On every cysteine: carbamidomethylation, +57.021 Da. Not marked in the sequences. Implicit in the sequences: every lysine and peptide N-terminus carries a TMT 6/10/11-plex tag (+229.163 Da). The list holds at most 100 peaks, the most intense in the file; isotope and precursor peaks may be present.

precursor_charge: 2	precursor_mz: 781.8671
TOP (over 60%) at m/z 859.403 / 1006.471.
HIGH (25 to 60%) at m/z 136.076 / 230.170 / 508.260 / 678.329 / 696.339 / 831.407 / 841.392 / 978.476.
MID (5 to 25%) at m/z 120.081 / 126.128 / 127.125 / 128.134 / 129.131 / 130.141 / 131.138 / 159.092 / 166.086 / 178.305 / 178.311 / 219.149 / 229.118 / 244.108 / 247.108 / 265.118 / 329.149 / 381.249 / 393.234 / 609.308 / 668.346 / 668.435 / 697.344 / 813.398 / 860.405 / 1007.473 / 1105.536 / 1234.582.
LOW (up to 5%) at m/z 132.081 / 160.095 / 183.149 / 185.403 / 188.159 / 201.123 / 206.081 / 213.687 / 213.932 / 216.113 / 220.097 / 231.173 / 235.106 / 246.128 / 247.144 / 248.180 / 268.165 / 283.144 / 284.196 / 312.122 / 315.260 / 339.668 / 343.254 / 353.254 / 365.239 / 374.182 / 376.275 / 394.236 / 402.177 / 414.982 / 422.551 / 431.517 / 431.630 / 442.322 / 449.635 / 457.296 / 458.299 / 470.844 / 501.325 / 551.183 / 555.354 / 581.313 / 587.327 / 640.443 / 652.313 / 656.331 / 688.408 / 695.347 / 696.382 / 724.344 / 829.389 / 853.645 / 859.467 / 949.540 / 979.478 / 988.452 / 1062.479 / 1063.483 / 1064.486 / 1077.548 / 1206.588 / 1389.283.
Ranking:
  YDTSYFVEYF	99%
Modifications: only the fixed ones | Molecular formula: C74[13C]4H100N11[15N]O22 | Precursor error: +1.1 ppm | Protein: Succinate dehydrogenase [ubiquinone] flavoprotein subunit, mitochondrial (Sdha, Q8K2B3) | Protein positions: 211-220 | Taxon: Mus musculus | Precursor neutral mass: 1561.720 Da | Residues whose order the peaks leave open: none
Peak identities: imm. F (120.081); reporter ion (126.128); reporter ion (127.125); reporter ion (128.134); reporter ion (129.131); reporter ion (130.141); reporter ion (131.138); imm. Y (136.076); y1 (166.086); internal VE-CO (201.123); internal FV-CO (219.149); internal VE (229.118); whole tag (230.170); whole tag iso1 (231.173); internal FV (247.144); y2 (329.149); a1 (365.239); b1 (393.234); b1 iso1 (394.236); b2 (508.260); a3 (581.313); b3 (609.308); a4 (668.346); b4-H2O (678.329); b4 (696.339); b4 iso1 (697.344); a5 (831.407); b5-H2O (841.392); b5 (859.403); b5 iso1 (860.405); a6 (978.476); a6 iso1 (979.478); b6-H2O (988.452); b6 (1006.471); b6 iso1 (1007.473); a7 (1077.548); b7 (1105.536); a8 (1206.588); b8 (1234.582)

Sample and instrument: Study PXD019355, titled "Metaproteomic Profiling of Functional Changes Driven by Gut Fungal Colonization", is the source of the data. Sample source (organism): Mus musculus. The digest was prepared with trypsin. Measured on Orbitrap Fusion Lumos (HCD).